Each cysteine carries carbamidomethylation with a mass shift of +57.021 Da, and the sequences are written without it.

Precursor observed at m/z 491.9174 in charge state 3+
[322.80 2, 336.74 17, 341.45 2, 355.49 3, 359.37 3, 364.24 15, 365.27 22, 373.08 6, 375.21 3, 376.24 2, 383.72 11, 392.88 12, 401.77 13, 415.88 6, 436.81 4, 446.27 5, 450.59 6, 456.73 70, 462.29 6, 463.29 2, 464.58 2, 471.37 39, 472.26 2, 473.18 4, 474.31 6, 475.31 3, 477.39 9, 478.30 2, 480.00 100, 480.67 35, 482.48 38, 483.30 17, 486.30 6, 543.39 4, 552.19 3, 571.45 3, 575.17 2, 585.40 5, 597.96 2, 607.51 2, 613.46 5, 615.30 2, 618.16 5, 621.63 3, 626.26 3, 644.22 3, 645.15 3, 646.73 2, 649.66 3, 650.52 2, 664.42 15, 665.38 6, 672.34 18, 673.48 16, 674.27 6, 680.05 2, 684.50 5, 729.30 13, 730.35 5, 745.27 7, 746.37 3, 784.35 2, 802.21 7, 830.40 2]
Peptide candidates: {"IHYETTGPELWK": 0.50, "IHYETTGPEIWK": 0.50}
Precursor neutral mass: 1472.730 Da
What each peak is under the best match: 336.74 y(5)++, 364.24 b(6)-H2O++, 365.27 y(6)++, 392.88 b(7)-H2O++, 401.77 b(7)++, 446.27 y(3), 575.17 y(4), 644.22 b(5), 664.42 b(11)++, 672.34 y(5), 729.30 y(6), 730.35 y(6) iso1, 745.27 b(6), 746.37 b(6) iso1, 802.21 b(7), 830.40 y(7)

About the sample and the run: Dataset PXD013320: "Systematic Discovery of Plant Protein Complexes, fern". This sample is of Ceratopteris richardii origin. Protein digestion was performed with trypsin. Tandem mass spectra were obtained on Orbitrap Fusion. Fragment tolerance: 0.5 m/z.